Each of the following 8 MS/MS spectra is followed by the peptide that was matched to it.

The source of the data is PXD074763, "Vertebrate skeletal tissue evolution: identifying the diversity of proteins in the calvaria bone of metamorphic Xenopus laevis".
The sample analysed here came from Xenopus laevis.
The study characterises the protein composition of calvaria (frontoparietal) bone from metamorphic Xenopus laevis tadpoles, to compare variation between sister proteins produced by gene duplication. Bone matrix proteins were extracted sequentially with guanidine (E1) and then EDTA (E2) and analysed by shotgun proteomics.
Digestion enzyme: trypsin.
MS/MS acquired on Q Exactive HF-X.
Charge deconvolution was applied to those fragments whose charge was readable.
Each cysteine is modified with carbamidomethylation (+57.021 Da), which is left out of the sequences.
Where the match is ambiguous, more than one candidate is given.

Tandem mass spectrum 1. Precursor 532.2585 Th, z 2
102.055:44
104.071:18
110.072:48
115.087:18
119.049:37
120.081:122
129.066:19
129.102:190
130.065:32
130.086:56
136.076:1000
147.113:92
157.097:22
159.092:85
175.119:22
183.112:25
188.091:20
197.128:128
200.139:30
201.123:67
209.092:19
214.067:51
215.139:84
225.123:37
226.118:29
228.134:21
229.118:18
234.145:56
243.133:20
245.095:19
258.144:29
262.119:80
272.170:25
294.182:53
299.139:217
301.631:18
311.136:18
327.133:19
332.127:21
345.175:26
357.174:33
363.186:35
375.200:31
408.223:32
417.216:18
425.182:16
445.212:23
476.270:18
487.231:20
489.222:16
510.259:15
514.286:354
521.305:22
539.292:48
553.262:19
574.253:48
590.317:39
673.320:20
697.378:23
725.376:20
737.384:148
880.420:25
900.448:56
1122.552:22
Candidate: YYFNIESK
Estimated probability: 0.99
Order not shown by the fragments: none
Peak assignments: immonium E = 102.055 | immonium F = 120.081 | y1-H2O = 129.102 | y1-NH3 = 130.086 | immonium Y = 136.076 | y1 = 147.113 | internal NI-CO = 200.139 | internal IE-CO = 215.139 | internal IE-H2O = 225.123 | internal NI = 228.134 | y2 = 234.145 | internal IE = 243.133 | internal FN = 262.119 | a2 = 299.139 | internal YF = 311.136 | b2 = 327.133 | y3-H2O = 345.175 | internal NIE = 357.174 | y3 = 363.186 | internal FNI = 375.200 | internal YFN = 425.182 | y4 = 476.270 | y5 = 590.317 | y6 = 737.384 | y7 = 900.448

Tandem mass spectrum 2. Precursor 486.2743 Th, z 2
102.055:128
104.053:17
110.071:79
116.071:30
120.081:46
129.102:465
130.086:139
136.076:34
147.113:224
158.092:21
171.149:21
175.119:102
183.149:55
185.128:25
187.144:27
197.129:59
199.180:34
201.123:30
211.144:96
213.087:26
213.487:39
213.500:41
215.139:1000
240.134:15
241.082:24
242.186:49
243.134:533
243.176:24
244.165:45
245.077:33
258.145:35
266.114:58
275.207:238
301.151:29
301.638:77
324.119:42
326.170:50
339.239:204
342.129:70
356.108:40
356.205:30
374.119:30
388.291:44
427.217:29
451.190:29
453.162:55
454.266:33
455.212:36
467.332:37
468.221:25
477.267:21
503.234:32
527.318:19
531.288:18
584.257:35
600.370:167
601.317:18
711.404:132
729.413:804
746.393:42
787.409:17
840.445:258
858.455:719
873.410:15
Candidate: LEEDPLKK
Estimated probability: 0.99
Protein: Alpha-2-antiplasmin isoform X1 (serpinf2.L, A0A1L8HD88)
Organism: Xenopus laevis
Order not shown by the fragments: none
Peak assignments: immonium E = 102.055 | y1-H2O = 129.102 | y1-NH3 = 130.086 | y1 = 147.113 | internal PL-CO = 183.149 | internal PL = 211.144 | internal DP = 213.087 | a2 = 215.139 | internal LK = 242.186 | b2 = 243.134 | y4²⁺ = 243.176 | internal ED = 245.077 | y2 = 275.207 | internal EDP-H2O = 324.119 | internal DPL = 326.170 | internal PLK = 339.239 | internal EDP = 342.129 | internal EED-H2O = 356.108 | y6-H2O²⁺ = 356.205 | internal EED = 374.119 | y3 = 388.291 | internal DPLK = 454.266 | internal EDPL = 455.212 | y4-H2O = 467.332 | parent-H2O²⁺ = 477.267 | b5 = 584.257 | y5 = 600.370 | y6-H2O = 711.404 | y6 = 729.413 | y7-H2O = 840.445 | y7 = 858.455

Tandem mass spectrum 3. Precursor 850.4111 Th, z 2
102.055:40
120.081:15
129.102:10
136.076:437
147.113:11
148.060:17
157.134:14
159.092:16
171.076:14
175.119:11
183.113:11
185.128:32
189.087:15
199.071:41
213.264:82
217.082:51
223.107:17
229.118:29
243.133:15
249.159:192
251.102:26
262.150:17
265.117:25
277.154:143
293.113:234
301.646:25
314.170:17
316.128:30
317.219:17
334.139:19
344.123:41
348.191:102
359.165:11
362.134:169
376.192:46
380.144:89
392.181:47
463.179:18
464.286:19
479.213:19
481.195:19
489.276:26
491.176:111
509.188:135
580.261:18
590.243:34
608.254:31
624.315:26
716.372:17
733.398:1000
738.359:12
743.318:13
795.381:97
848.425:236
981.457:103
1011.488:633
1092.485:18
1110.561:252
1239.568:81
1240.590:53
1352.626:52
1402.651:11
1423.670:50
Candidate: YIALEEWGNCFGIK
Estimated probability: 0.99
Protein: SPARC (sparc.S, Q7ZXF8)
Organism: Xenopus laevis
Order not shown by the fragments: Y1-I2, L4-E6, G12-I13
Peak assignments: immonium E = 102.055 | immonium F = 120.081 | y1-H2O = 129.102 | immonium Y = 136.076 | y1 = 147.113 | immonium W = 159.092 | a2 = 249.159 | b2 = 277.154 | internal ALE = 314.170 | y3 = 317.219 | b3 = 348.191 | y4 = 464.286 | y5 = 624.315 | y6 = 738.359 | y7 = 795.381 | y8 = 981.457 | y9-H2O = 1092.485 | y11 = 1352.626 | y12 = 1423.670

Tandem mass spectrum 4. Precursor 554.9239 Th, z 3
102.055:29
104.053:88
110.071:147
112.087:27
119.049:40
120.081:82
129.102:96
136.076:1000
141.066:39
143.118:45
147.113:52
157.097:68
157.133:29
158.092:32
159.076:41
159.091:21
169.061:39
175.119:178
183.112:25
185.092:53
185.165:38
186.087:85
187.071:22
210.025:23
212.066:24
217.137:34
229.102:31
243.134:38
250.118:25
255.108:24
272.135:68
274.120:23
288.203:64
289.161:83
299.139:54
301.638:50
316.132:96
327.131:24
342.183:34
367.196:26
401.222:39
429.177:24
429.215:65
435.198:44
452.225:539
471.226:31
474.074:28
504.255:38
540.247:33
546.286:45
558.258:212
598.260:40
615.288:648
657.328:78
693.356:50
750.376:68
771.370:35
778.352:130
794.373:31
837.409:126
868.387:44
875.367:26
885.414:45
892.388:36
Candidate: SPMIEVNNYYYNR
Estimated probability: 0.99
Order not shown by the fragments: S1-P2
Peak assignments: immonium E = 102.055 | immonium M = 104.053 | immonium R-NH3 = 112.087 | immonium Y = 136.076 | a2 = 157.097 | y1-NH3 = 158.092 | y1 = 175.119 | b2 = 185.092 | internal PM = 229.102 | internal IE = 243.134 | y2-NH3 = 272.135 | y2 = 289.161 | internal YY-CO = 299.139 | b3 = 316.132 | internal YY = 327.131 | internal PMI = 342.183 | a4 = 401.222 | b4 = 429.215 | y3-NH3 = 435.198 | y3 = 452.225 | internal PMIE = 471.226 | b5-H2O = 540.247 | b5 = 558.258 | y4-NH3 = 598.260 | y4 = 615.288 | b6 = 657.328 | b7 = 771.370 | y5 = 778.352 | b8-NH3 = 868.387 | y6-NH3 = 875.367 | b8 = 885.414 | y6 = 892.388

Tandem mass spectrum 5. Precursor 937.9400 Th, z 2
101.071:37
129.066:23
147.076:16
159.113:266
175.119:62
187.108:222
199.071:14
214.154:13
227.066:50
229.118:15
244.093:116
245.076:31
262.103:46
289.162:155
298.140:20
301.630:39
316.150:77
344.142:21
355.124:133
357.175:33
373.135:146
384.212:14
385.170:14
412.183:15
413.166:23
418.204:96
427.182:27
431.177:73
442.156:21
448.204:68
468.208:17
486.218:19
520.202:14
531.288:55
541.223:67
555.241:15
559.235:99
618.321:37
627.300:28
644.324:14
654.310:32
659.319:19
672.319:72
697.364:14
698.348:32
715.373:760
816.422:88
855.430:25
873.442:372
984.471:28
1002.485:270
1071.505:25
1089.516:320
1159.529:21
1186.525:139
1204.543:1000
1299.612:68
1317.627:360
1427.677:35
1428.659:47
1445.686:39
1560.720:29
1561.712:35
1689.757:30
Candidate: SVEDQLNSEGTPSLENR
Estimated probability: 0.99
Order not shown by the fragments: S1-V2
Peak assignments: immonium Q = 101.071 | a2 = 159.113 | y1 = 175.119 | b2 = 187.108 | internal ED-H2O = 227.066 | internal VE = 229.118 | internal DQ = 244.093 | internal ED = 245.076 | y2 = 289.162 | b3-H2O = 298.140 | b3 = 316.150 | internal VED = 344.142 | internal EDQ-H2O = 355.124 | internal DQL = 357.175 | internal EDQ = 373.135 | internal EGTP = 385.170 | b4-H2O = 413.166 | y3 = 418.204 | b4 = 431.177 | internal EDQL = 486.218 | y4 = 531.288 | b5-H2O = 541.223 | b5 = 559.235 | y5 = 618.321 | a6 = 644.324 | b6-H2O = 654.310 | b6 = 672.319 | y6-H2O = 697.364 | y6-NH3 = 698.348 | y6 = 715.373 | y7 = 816.422 | y8-H2O = 855.430 | y8 = 873.442 | y9-H2O = 984.471 | y9 = 1002.485 | y10-H2O = 1071.505 | y10 = 1089.516 | y11-NH3 = 1186.525 | y12-NH3 = 1299.612 | y13-NH3 = 1427.677

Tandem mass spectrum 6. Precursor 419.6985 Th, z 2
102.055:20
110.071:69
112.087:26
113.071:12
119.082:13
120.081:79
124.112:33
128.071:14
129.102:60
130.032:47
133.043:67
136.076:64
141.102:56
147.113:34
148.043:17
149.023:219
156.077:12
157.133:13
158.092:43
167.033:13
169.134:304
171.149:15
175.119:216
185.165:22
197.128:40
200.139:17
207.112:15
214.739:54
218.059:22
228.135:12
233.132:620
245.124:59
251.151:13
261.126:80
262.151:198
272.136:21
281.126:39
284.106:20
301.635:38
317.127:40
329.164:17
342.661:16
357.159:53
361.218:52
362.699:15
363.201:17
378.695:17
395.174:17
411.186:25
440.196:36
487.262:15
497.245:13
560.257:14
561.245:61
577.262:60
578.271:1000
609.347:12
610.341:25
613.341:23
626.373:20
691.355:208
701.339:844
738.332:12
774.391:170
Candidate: M[Oxidation]LCGVSR
Estimated probability: 0.98
Protein: Vitamin K-dependent protein Z (proz.L, A0A1L8HH14)
Organism: Xenopus laevis
Order not shown by the fragments: C3-G4
Peak assignments: immonium R-NH3 = 112.087 | immonium C(cam) = 133.043 | y1-NH3 = 158.092 | y1 = 175.119 | b2-CH4SO = 197.128 | internal CG = 218.059 | a2 = 233.132 | y2-NH3 = 245.124 | b2 = 261.126 | y2 = 262.151 | y5-NH3²⁺ = 281.126 | internal CGV = 317.127 | b3-CH4SO = 357.159 | y3 = 361.218 | parent-NH3²⁺ = 411.186 | y5-H2O = 560.257 | y5-NH3 = 561.245 | y5 = 578.271 | y6 = 691.355

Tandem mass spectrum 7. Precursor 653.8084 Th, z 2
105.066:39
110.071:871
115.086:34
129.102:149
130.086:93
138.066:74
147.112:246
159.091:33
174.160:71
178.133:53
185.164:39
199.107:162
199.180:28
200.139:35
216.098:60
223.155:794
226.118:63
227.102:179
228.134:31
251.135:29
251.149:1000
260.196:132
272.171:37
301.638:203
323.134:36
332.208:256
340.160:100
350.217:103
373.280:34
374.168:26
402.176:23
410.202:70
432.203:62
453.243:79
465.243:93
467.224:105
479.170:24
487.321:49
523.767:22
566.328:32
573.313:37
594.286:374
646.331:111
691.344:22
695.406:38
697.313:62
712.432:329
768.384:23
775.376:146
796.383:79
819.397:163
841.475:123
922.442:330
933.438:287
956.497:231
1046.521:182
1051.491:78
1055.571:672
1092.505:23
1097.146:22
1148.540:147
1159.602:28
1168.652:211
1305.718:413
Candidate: GTPEFETLCPR
Estimated probability: 0.90
Order not shown by the fragments: G1-T2, T7-L8, P10-R11
Peak assignments: a3 = 228.134 | y2 = 272.171 | y3 = 432.203 | y5 = 646.331 | y6 = 775.376 | y7 = 922.442 | y8 = 1051.491 | y9 = 1148.540

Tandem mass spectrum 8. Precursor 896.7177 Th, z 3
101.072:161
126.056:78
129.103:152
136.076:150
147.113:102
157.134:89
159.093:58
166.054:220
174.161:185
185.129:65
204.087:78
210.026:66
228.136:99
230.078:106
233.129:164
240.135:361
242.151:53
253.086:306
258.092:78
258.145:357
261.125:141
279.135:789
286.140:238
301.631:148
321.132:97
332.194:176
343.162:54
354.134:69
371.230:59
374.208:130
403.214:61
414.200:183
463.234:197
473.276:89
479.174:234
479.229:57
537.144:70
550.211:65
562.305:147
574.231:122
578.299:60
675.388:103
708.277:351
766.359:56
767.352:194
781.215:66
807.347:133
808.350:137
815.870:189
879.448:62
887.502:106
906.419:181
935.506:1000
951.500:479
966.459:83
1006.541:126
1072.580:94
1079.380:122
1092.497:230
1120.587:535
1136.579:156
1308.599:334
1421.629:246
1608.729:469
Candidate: DGLQCTCDEM[Oxidation]NDINAPYLVMGQK
Estimated probability: 0.99
Order not shown by the fragments: D1-L3, T6-E9, M10-I13, P16-Y17, G21-Q22
Peak assignments: immonium Q = 101.072 | y1-H2O = 129.103 | immonium Y = 136.076 | y1 = 147.113 | a3 = 258.145 | b3 = 286.140 | y3 = 332.194 | internal NDI = 343.162 | internal PYL = 374.208 | b4 = 414.200 | y4 = 463.234 | internal PYLV = 473.276 | internal CTCD = 537.144 | y5 = 562.305 | b5 = 574.231 | y6 = 675.388 | y8 = 935.506 | y9 = 1006.541 | b9 = 1079.380 | y10 = 1120.587